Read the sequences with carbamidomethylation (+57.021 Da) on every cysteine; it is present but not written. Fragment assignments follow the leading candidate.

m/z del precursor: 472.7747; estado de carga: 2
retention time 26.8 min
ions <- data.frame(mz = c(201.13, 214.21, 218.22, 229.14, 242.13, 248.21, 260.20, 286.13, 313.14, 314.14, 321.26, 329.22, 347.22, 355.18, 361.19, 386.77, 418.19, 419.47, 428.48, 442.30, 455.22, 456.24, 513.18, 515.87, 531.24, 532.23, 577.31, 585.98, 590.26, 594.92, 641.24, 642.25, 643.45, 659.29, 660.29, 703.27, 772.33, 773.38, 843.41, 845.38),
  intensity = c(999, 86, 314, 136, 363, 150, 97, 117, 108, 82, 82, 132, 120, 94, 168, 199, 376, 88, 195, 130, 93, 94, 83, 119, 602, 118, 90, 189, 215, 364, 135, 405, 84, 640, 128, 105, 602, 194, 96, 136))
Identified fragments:
ion	m/z
y(2)	218.22
y(3)	347.22
y(4)	418.19
y(5)	531.24
y(6)	659.29
y(7)	772.33
y(7)^2	386.77
y(8)	843.41
b(3)	286.13
y(3)-H2O	329.22
y(5)-H2O	513.18
y(6)-H2O	641.24
y(5)+i	532.23
y(6)+i	660.29
y(7)+i	773.38
Proposed sequence: TAIQIAEAK
ID confidence: 99%
Lower-ranked matches: none
Modifications: none
Elemental formula: C41H73N11O14
Error: +1.1 ppm
Share of listed intensity explained: 45%
Bonds covered: 7 of 8
Protein match: Probable L-serine dehydratase, beta chain (sdaAB, O34635)
Neutral mass: 943.535 Da
Order not fixed by the main ion series: A8-K9

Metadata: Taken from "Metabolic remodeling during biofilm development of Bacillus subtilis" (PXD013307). Taxonomy: Bacillus subtilis subsp. subtilis NCIB 3610 = ATCC 6051 = DSM 10. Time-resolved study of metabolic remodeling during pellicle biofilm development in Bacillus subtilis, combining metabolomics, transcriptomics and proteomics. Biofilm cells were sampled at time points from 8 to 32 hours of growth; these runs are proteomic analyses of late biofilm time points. Recorded for this sample: strain: NCIB 3610; material: pellicle biofilm cells; time: 32 h. Proteins were proteolysed with trypsin. These are HCD spectra. The fragment scans are low resolution (about ±0.5 m/z).